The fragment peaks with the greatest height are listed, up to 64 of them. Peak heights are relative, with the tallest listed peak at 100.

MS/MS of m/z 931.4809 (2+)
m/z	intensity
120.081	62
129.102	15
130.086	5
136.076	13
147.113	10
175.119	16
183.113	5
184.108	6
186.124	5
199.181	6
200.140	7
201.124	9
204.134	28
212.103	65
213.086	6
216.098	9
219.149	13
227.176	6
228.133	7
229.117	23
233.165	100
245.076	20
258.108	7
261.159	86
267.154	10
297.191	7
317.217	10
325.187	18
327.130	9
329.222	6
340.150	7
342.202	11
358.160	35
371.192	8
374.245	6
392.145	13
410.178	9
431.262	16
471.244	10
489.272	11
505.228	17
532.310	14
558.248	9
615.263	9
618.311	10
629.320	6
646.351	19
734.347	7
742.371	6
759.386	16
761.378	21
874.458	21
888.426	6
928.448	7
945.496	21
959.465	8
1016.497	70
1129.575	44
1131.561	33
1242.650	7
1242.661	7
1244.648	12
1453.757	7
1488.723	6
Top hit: FLLDEIDAALDNTNIGK
How sure: 99%
Mods: none; Chemical formula: C82H132N20O29; Monoisotopic mass: 1860.9469 Da; Bond coverage: 14 of 16; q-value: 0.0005
Interpreted peaks: 120.081 imm. F, 129.102 y1-H2O, 130.086 y1-NH3, 147.113 y1, 186.124 y2-H2O, 199.181 int(LL-CO), 200.140 int(NI-CO), 201.124 int(LD-CO), 204.134 y2, 216.098 int(NT), 227.176 int(LL), 228.133 int(NI), 229.117 int(LD), 233.165 a2, 245.076 int(DE), 258.108 int(DAA), 261.159 b2, 317.217 y3, 340.150 int(LDE-H2O), 342.202 int(LLD), 358.160 int(LDE), 371.192 int(IDAA), 374.245 b3, 431.262 y4, 471.244 int(LLDE), 489.272 b4, 532.310 y5, 618.311 b5, 629.320 y6-NH3, 646.351 y6, 761.378 y7, 874.458 y8, 945.496 y9, 1131.561 y11, 1244.648 y12, 1488.723 y14

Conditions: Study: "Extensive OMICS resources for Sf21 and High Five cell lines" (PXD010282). Organisms in this study: Spodoptera frugiperda and Trichoplusia ni. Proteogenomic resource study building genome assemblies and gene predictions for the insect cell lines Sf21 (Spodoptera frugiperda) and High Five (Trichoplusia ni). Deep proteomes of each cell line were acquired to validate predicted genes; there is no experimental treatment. Proteins were cut into peptides with trypsin. The software merged each recognised isotope cluster into one peak at charge 1.